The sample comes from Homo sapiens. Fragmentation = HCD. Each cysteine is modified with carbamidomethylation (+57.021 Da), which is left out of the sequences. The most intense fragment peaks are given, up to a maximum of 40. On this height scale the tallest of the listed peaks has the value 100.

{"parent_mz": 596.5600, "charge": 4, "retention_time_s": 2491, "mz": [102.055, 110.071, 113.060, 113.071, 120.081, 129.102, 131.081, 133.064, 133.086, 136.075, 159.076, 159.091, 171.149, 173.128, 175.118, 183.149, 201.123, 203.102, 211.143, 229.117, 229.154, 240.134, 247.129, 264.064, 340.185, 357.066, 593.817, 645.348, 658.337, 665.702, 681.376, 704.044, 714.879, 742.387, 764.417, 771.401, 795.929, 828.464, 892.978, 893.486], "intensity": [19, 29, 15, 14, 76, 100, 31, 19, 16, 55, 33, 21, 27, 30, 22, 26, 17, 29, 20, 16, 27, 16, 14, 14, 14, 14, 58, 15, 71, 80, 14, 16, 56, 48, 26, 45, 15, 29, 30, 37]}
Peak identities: y1 +R 175.12; y11^2+ 593.82; y12^2+ +E 658.34; y13^2+ +I 714.88; y14^2+ +V 764.42; y15^2+ +K 828.46; y16^2+ +E 892.98; y18^3+ +PI 665.70; y19^3+ +D 704.04; y20^3+ +D 742.39; y21^3+ +S 771.40; b2 +AS 159.08; a2 131.08; int(LS-CO) 173.13; int(PI-CO) 183.15; int(LS) 201.12; int(PI) 211.14; int(PIE) 340.19; imm E 102.06; y16^2+ iso1 893.49
Putative peptide: ASDDPIEKVIEGINRGLSNAER (prob. 0.99)
Theoretical neutral mass: 2382.2139 Da; Explained intensity: 57%; Backbone bonds with an ion: 11 of 21; Protein match: Suprabasin (SBSN, Q6UWP8); Protein positions: 24-45; Protein's organism: Homo sapiens; Precursor neutral mass: 2382.211 Da; Order taken from the database: P5-I6, G12-E21